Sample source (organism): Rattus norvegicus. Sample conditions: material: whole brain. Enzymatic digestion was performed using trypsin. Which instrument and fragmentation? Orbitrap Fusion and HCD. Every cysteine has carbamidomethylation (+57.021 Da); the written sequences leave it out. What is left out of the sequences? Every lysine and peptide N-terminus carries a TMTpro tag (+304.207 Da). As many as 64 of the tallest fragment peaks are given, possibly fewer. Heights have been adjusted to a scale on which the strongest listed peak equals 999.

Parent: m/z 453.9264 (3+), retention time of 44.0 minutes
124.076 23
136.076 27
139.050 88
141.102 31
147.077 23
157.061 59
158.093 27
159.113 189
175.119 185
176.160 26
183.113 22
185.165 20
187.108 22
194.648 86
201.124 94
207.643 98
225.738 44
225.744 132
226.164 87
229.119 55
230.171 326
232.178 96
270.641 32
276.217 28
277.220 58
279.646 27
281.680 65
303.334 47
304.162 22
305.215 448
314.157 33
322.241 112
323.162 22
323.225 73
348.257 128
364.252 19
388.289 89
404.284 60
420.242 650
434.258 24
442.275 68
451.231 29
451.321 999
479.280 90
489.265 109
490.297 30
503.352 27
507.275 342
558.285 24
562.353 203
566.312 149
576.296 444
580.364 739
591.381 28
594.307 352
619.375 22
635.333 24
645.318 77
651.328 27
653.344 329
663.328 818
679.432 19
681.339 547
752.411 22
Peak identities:
mz,ion
451.32,y1
226.16,y1²⁺
580.36,y2
679.43,y3
420.24,b1
507.28,b2
594.31,b3
681.34,b4
562.35,y2-H2O
281.68,y2-H2O²⁺
489.27,b2-H2O
576.30,b3-H2O
663.33,b4-H2O
479.28,a2
566.31,a3
653.34,a4
159.11,int SV-CO
187.11,int SV
201.12,int VE-CO
229.12,int VE
305.22,intact tag
Leading candidate: DSSSVEK 95%
Elemental formula: C45[13C]14H100N10[15N]4O21; Matched intensity: 73%; Backbone bonds with an ion: 6 of 6